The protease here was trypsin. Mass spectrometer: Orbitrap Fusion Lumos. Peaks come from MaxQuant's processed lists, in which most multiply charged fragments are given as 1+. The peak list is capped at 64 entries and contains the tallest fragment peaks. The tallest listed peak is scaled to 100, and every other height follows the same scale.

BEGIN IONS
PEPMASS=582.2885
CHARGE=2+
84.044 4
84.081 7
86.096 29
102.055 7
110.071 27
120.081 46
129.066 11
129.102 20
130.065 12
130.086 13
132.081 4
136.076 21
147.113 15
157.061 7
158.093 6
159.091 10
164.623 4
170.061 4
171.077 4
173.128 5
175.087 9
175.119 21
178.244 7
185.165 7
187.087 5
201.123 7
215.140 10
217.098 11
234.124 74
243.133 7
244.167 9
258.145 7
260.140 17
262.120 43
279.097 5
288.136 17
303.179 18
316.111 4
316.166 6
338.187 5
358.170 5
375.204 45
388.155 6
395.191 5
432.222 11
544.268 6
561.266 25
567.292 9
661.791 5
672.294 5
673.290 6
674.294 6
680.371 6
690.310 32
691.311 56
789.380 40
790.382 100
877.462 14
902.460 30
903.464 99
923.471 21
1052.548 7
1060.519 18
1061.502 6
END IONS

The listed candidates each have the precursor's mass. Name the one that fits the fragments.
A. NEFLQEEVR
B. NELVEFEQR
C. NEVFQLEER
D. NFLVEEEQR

D, namely NFLVEEEQR.

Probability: 0.99
Fragment matches: 175.119 -> y1, 303.179 -> y2, 432.222 -> y3, 561.266 -> y4, 690.310 -> y5, 789.380 -> y6, 395.191 -> y6++, 902.460 -> y7, 262.120 -> b2, 375.204 -> b3, 158.093 -> y1-NH3, 672.294 -> y5-H2O, 234.124 -> a2, 84.044 -> Imm-E-H2O, 86.096 -> Imm-L/I, 102.055 -> Imm-E, 120.081 -> Imm-F